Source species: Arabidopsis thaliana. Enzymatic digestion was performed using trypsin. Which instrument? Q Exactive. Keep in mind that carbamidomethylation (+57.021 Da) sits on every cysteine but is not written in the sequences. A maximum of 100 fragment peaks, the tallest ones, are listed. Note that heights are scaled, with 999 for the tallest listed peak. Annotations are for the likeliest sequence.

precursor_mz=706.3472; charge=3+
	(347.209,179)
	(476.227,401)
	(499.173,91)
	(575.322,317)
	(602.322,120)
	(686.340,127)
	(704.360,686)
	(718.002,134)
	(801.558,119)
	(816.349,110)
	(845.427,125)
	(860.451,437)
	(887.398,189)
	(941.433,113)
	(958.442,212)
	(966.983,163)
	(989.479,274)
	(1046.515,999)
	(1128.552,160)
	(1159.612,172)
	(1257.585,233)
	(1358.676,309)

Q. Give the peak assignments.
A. 347.209 (y_3) | 575.322 (y_5) | 686.340 (y_6-H2O) | 704.360 (y_6) | 816.349 (b_8) | 860.451 (y_7) | 887.398 (b_9) | 958.442 (b_10) | 989.479 (y_8) | 1046.515 (y_9) | 1128.552 (b_12) | 1159.612 (y_10) | 1257.585 (b_13) | 1358.676 (y_13)

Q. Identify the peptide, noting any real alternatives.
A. ANSYSVHGAALGEK(fo)EVEATR, probability 0.90

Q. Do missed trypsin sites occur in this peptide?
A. The peptide contains none.